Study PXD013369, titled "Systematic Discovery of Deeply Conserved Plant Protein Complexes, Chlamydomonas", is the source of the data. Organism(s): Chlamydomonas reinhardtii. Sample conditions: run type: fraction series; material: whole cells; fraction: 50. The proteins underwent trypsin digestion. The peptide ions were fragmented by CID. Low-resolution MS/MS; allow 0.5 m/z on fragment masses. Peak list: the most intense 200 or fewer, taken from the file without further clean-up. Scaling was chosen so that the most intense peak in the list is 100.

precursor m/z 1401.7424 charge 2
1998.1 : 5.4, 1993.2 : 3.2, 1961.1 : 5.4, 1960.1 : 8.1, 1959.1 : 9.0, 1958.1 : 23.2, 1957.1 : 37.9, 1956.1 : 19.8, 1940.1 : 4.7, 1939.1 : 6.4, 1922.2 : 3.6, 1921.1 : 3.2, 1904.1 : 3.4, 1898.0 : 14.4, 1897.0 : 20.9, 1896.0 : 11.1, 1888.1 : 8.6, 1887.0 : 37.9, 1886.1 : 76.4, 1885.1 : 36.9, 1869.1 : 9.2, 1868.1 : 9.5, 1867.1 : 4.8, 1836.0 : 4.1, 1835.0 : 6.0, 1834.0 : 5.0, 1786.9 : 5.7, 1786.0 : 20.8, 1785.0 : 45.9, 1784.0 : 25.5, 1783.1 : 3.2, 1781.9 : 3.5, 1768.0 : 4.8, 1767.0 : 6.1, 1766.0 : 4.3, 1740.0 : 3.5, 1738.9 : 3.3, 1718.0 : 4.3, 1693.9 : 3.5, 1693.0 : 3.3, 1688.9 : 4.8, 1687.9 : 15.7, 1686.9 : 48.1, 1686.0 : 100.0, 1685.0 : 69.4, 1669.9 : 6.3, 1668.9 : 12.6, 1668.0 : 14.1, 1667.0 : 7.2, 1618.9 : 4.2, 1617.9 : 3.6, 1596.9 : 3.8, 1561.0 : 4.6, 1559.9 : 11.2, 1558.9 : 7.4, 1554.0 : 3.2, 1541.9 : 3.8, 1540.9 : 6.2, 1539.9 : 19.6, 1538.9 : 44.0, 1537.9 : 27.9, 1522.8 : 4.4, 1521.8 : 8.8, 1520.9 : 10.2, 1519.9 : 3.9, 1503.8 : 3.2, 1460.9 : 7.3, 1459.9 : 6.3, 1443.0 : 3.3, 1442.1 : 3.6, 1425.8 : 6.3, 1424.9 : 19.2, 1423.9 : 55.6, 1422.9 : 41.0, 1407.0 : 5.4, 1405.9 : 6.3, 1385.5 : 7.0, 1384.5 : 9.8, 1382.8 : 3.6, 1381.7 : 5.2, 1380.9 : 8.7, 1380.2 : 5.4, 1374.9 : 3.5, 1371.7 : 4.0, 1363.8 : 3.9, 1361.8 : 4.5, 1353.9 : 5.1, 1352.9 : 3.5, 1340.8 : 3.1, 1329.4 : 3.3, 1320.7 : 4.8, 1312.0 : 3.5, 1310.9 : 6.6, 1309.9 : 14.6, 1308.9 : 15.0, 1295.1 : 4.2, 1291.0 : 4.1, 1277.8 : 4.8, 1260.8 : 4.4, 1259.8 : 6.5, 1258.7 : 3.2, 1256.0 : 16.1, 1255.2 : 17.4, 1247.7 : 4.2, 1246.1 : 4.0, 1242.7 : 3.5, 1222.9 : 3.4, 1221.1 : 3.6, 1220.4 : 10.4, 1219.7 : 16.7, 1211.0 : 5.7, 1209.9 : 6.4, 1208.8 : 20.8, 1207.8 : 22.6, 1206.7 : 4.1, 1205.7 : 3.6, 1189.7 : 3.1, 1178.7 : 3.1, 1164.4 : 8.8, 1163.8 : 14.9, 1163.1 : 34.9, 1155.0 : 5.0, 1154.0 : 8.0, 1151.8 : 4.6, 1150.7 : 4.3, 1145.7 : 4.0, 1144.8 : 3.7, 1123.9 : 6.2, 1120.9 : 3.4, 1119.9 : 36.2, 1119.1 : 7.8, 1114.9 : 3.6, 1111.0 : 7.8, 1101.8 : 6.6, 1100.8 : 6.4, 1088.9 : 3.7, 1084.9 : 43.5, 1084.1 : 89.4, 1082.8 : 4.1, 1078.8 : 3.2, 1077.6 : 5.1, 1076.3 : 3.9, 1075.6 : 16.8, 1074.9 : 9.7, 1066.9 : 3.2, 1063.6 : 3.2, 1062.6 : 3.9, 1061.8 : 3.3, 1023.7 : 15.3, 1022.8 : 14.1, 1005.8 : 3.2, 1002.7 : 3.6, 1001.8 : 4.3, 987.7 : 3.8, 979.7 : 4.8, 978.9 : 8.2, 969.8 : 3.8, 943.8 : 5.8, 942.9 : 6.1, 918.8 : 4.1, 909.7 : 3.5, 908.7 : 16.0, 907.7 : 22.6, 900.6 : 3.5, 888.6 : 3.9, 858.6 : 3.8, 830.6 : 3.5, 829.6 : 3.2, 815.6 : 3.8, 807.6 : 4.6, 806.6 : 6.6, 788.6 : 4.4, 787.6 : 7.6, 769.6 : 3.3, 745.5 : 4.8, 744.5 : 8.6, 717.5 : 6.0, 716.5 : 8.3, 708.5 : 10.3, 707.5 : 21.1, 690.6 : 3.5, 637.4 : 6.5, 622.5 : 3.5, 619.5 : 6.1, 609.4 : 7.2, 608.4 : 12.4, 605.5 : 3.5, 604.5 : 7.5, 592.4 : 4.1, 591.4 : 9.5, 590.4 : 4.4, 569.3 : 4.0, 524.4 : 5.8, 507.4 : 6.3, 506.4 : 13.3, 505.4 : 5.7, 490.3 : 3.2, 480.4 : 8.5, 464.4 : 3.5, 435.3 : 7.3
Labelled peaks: 480.4 [y(4)]; 608.4 [y(5)]; 707.5 [y(6)]; 806.6 [y(7)]; 907.7 [y(8)]; 1022.8 [y(9)]; 1150.7 [y(10)]; 1207.8 [y(11)]; 1308.9 [y(12)]; 1422.9 [y(13)]; 1537.9 [y(14)]; 1685.0 [y(15)]; 1784.0 [y(16)]; 1885.1 [y(17)]; 1956.1 [y(18)]; 978.9 [y(18)++]; 637.4 [b(6)]; 1380.9 [b(13)]; 1896.0 [b(18)]; 590.4 [y(5)-H2O]; 591.4 [y(5)-NH3]; 1189.7 [y(11)-H2O]; 1405.9 [y(13)-NH3]; 1519.9 [y(14)-H2O]; 1520.9 [y(14)-NH3]; 1667.0 [y(15)-H2O]; 1668.0 [y(15)-NH3]; 1766.0 [y(16)-H2O]; 1767.0 [y(16)-NH3]; 1867.1 [y(17)-H2O]; 1939.1 [y(18)-NH3]; 1074.9 [y(20)-H2O++]; 619.5 [b(6)-H2O]; 716.5 [b(7)-H2O]; 829.6 [b(8)-H2O]; 900.6 [b(9)-H2O]; 1100.8 [b(11)-H2O]; 1247.7 [b(12)-H2O]; 1868.1 [y(17)-NH3 or a(18)]; 592.4 [y(5)-NH3 M+1]; 708.5 [y(6) M+1]; 908.7 [y(8) M+1]; 1208.8 [y(11) M+1]; 1309.9 [y(12) M+1]; 1381.7 [b(13) M+1]; 1407.0 [y(13)-NH3 M+1]; 1521.8 [y(14)-NH3 M+1]; 1668.9 [y(15)-NH3 M+1]; 1768.0 [y(16)-NH3 M+1]; 1940.1 [y(18)-NH3 M+1]
Interpretation: FFAISAPLATVFDNTGKDTVVQFSVK
Confidence: confident
Modified residues: none; Chemical formula: C131H200N30O38; Cleavages seen: 16 of 25; Taxon: Chlamydomonas reinhardtii